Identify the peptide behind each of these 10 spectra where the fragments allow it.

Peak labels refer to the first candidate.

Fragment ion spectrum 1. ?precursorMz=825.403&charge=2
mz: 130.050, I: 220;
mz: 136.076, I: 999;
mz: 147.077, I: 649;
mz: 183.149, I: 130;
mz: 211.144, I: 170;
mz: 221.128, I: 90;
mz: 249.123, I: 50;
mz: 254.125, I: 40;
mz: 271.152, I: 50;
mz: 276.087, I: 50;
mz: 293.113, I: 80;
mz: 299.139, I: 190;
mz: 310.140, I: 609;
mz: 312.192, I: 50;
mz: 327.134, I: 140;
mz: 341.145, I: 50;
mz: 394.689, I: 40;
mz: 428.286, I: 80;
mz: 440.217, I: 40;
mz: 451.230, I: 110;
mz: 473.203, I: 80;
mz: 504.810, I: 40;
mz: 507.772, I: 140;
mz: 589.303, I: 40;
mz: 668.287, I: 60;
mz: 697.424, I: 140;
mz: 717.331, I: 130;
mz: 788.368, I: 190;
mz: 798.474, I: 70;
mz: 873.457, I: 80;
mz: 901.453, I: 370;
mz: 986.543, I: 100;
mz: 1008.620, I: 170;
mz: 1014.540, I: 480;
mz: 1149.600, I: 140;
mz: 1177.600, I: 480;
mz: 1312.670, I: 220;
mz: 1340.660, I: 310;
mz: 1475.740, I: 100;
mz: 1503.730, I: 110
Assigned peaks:
- y1, 147.077
- y2, 310.140
- y3, 473.203
- b2, 271.152
- b6, 717.331
- b7, 788.368
- b7^2+, 394.689
- b8, 901.453
- b8^2+, 451.230
- b9, 1014.540
- b9^2+, 507.772
- b10, 1177.600
- b10^2+, 589.303
- b11, 1340.660
- b12, 1503.730
- y1-17, 130.050
- y2-17, 293.113
- b2-17, 254.125
- a8, 873.457
- a9, 986.543
- a10, 1149.600
- a11, 1312.670
- a12, 1475.740
- internal YY-28, 299.139
- internal YY, 327.134
- internal LYY, 440.217
- imm(Y), 136.076
Best match: NRPSFDAILYYYQ
Confidence in the match: very high, 99%
Chemical formula: C78H108N18O22

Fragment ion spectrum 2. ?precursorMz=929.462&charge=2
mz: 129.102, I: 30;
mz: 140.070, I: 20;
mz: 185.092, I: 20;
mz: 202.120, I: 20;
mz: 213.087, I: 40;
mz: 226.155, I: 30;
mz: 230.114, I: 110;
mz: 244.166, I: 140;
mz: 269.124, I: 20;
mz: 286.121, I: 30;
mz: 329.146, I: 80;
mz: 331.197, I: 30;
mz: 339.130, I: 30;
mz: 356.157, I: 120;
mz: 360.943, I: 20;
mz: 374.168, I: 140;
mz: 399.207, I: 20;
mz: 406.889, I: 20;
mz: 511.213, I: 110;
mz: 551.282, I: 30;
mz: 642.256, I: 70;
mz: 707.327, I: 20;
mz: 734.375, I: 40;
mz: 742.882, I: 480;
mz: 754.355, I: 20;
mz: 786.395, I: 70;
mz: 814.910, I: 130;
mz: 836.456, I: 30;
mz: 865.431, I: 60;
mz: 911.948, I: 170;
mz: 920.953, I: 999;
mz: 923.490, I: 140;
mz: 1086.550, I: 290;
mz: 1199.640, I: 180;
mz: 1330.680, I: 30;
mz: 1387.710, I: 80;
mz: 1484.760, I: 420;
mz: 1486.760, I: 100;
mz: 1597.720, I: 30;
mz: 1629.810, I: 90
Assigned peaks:
- y2, 244.166
- y3, 331.197
- y5, 551.282
- y7, 836.456
- y8, 923.490
- y9, 1086.550
- y10, 1199.640
- y11, 1330.680
- y12, 1387.710
- y13, 1484.760
- y13^2+, 742.882
- y14^2+, 786.395
- y15^2+, 814.910
- y16^2+, 865.431
- b2, 230.114
- b4, 374.168
- y1-18, 129.102
- y2-18, 226.155
- y13-17^2+, 734.375
- b2-17, 213.087
- b3-18, 269.124
- b4-18, 356.157
- b6-17, 511.213
- b7-17, 642.256
- b8-18, 754.355
- b15-17, 1597.720
- a2, 202.120
- p-17^2+, 920.953
- internal SP, 185.092
- internal PGM, 286.121
- internal PGMI, 399.207
Best match: QTGSPGMIYSTR(me2)YGSPK
Confidence in the match: high, 85%
Chemical formula: C81H128N22O26S

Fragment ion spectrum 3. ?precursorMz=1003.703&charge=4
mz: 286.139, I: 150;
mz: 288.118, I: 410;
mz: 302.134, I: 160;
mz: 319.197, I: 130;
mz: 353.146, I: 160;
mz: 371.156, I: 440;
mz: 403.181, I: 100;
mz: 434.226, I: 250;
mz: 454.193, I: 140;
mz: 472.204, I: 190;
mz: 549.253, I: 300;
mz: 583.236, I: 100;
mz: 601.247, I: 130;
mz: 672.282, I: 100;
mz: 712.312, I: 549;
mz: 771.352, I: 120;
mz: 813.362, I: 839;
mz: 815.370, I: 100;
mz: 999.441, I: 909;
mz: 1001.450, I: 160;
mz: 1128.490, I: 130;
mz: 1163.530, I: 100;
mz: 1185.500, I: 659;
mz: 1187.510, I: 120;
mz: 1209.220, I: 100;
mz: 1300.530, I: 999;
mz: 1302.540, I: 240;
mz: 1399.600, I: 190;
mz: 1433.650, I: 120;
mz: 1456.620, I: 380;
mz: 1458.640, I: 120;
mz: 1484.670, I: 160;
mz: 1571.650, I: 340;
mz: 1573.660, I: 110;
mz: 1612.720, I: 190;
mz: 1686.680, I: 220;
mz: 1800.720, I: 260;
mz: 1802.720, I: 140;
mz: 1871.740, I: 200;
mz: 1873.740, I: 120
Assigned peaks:
- y3, 319.197
- y4, 434.226
- y5, 549.253
- y6, 712.312
- y7, 813.362
- y8, 999.441
- y9, 1128.490
- y10, 1185.500
- y11, 1300.530
- y12, 1399.600
- y13, 1456.620
- y14, 1571.650
- y15, 1686.680
- y16, 1800.720
- y17, 1871.740
- b3, 288.118
- b4-18, 371.156
- b5-18, 472.204
- b6-18, 601.247
- b7-18, 672.282
- b8-18, 771.352
- b15-17, 1458.640
- b28-18^2+, 1433.650
- internal AVD, 286.139
- internal TEA, 302.134
- internal TTEA, 403.181
Best match: GETTTEAVDAATAEKVFKQYANDN(deam)GVDGEWTYDDATK
Confidence in the match: high, 85%
Chemical formula: C172H255N43O68

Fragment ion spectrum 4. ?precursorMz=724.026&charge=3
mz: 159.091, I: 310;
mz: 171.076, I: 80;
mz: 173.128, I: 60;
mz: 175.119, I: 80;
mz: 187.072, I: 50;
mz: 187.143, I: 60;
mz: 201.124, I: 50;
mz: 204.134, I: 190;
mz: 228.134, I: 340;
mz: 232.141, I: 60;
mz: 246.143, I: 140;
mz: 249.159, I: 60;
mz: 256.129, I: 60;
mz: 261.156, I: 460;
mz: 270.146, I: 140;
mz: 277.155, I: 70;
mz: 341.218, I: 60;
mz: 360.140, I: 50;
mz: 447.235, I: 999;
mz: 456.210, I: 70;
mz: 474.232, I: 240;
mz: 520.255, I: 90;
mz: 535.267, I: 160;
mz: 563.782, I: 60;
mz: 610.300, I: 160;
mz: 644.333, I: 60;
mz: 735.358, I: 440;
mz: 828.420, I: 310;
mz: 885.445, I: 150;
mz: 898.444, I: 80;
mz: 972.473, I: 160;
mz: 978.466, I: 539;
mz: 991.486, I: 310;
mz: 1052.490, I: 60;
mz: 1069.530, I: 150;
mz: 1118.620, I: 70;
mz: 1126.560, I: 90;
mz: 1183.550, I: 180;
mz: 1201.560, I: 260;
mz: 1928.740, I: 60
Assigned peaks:
- y2, 204.134
- y3, 261.156
- y13^2+, 735.358
- y17^2+, 991.486
- b7, 828.420
Best match: SVIRENEFSFEDNAIRGGK as its M+2 isotope
Confidence in the match: very low, 15%
Other possibilities: SVIRENEFSFEDN(deam)AIRGGK as its M+1 isotope, very low, 15%; VTM(ox)QNLNDRLASYMDKVR, very low, 15%

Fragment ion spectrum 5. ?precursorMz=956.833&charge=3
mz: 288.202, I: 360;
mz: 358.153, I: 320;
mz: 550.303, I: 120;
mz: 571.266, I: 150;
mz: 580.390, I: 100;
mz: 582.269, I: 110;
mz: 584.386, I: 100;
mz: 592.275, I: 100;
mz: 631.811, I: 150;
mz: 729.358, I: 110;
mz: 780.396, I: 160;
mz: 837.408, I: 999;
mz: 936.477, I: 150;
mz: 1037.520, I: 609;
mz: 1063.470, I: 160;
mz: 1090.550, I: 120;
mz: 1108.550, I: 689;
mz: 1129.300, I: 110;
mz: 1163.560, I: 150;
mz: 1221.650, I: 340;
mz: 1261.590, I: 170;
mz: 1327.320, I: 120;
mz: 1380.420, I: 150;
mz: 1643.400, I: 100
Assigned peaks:
- y2, 288.202
- y4, 550.303
- y6, 780.396
- y7, 837.408
- y8, 936.477
- y9, 1037.520
- y10, 1108.550
- y11, 1221.650
- b3, 358.153
- b5, 571.266
- b9, 1063.470
- b11, 1261.590
- y10-18, 1090.550
Best match: NGWNVMDFVVVLTGILATVGTEFDLR as its M+2 isotope
Confidence in the match: high, 90%
Chemical formula: C131H204N32O38S

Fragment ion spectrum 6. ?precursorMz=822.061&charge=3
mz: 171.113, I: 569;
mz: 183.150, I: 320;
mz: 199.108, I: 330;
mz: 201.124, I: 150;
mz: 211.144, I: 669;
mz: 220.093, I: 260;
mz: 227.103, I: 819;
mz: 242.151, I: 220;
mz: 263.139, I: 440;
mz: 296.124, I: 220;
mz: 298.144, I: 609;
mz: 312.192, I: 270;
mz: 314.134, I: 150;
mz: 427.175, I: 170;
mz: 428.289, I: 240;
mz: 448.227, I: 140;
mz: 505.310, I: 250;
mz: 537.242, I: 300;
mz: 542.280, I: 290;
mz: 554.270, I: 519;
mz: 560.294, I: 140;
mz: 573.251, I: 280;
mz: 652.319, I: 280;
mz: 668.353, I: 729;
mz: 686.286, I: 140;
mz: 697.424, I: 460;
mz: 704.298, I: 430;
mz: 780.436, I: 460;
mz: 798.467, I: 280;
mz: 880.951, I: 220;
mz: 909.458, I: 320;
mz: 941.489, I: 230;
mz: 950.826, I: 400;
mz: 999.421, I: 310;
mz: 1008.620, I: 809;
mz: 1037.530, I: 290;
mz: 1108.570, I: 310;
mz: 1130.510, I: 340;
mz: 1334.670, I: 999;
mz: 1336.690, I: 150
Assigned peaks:
- y5, 554.270
- y7, 780.436
- y9, 1037.530
- y10, 1108.570
- y12, 1334.670
- y16^2+, 880.951
- b2, 171.113
- b3, 242.151
- b6, 573.251
- b7, 704.298
- b11, 1130.510
- y5-17, 537.242
- b7-18, 686.286
- b10-18, 999.421
- internal PES-18, 296.124
- internal PES, 314.134
Best match: AVASEDMPESLPEAEQLLQQHAA
Confidence in the match: high, 90%
Chemical formula: C104H166N28O39S

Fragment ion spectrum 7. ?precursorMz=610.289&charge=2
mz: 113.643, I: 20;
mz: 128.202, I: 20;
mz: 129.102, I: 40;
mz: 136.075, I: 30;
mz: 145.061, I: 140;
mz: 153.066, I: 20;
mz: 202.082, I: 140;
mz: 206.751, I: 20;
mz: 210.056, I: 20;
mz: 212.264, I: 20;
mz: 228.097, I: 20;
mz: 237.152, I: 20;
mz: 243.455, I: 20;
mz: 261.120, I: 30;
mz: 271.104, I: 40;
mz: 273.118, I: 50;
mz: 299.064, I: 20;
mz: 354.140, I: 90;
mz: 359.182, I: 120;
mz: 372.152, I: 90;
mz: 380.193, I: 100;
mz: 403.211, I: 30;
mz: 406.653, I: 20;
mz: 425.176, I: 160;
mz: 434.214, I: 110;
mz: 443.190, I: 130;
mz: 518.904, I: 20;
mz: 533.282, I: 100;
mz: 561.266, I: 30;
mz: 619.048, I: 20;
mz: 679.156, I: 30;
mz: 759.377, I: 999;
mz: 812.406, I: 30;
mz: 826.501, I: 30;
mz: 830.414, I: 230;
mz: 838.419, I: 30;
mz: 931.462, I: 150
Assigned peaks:
- y3, 434.214
- y4, 533.282
- y6, 759.377
- y6^2+, 380.193
- y7, 830.414
- y8, 931.462
- b2, 145.061
- b3, 202.082
- y2-18, 359.182
- y7-18, 812.406
- b4-18, 271.104
- b5-18, 372.152
- b6-18, 443.190
Best match: SGGSTAPEVGW(ox)R
Confidence in the match: moderate, 70%

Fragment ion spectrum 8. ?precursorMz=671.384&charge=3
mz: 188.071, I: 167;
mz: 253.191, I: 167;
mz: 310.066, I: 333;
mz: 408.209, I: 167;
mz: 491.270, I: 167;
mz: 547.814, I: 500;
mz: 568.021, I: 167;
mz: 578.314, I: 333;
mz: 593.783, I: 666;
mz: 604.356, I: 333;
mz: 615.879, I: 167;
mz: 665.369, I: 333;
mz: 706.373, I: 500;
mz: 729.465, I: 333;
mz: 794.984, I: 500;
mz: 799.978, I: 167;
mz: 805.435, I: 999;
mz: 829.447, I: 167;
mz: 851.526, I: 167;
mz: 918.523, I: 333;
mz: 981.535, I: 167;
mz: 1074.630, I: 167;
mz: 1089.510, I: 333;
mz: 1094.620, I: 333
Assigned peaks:
- y4, 408.209
- y6, 578.314
- y7, 706.373
- y8, 805.435
- y9, 918.523
- b10, 981.535
- b10^2+, 491.270
- b11, 1094.620
- b11^2+, 547.814
- b12^2+, 604.356
Best match: KKPAGPSVSELIVQAVSSSK
Confidence in the match: high, 90%
Chemical formula: C88H154N24O29

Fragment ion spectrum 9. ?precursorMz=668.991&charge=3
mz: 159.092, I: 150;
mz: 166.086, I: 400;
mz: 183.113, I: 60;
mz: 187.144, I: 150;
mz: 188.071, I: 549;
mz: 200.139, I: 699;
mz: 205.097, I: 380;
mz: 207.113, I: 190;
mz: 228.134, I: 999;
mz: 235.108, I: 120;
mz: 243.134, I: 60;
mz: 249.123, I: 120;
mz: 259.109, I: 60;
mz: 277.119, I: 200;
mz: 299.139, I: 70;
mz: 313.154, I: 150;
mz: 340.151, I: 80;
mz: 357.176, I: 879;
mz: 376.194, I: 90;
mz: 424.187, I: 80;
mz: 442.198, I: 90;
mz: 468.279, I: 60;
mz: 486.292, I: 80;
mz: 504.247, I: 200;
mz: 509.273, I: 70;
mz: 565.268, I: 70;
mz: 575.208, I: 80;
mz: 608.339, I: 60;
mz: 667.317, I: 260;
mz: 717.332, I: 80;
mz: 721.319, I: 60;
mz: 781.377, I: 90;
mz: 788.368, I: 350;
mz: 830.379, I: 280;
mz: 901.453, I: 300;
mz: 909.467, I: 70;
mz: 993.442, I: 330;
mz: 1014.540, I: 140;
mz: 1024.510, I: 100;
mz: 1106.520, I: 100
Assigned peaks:
- y5, 509.273
- y6, 608.339
- y9, 909.467
- y10, 1024.510
- b2, 235.108
- b7, 721.319
- y10-17^2+, 504.247
- a2, 207.113
Best match: AYESGVNLFDTAEVYAAGK
Confidence in the match: moderate, 75%

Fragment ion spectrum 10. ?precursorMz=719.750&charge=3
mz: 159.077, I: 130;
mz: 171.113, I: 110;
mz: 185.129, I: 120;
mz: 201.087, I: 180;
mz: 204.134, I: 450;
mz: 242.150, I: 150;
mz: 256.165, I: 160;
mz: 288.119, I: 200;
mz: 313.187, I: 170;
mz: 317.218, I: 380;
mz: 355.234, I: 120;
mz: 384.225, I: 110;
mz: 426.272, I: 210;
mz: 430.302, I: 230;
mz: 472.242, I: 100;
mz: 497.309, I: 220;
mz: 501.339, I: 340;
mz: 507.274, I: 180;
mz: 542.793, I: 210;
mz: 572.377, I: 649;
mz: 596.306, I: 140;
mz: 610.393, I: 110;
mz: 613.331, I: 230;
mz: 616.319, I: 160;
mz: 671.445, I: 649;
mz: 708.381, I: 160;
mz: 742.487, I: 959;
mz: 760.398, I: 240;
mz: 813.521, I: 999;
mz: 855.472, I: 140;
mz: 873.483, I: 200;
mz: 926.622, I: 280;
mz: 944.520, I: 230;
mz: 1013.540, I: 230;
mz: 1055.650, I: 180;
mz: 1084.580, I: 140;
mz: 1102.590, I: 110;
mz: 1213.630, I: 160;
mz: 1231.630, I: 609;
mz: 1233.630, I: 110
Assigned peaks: no ion series assigned
Best match: unassigned

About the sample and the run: Organism of origin: Mus musculus. The digestion used trypsin. The spectra were recorded on Q Exactive.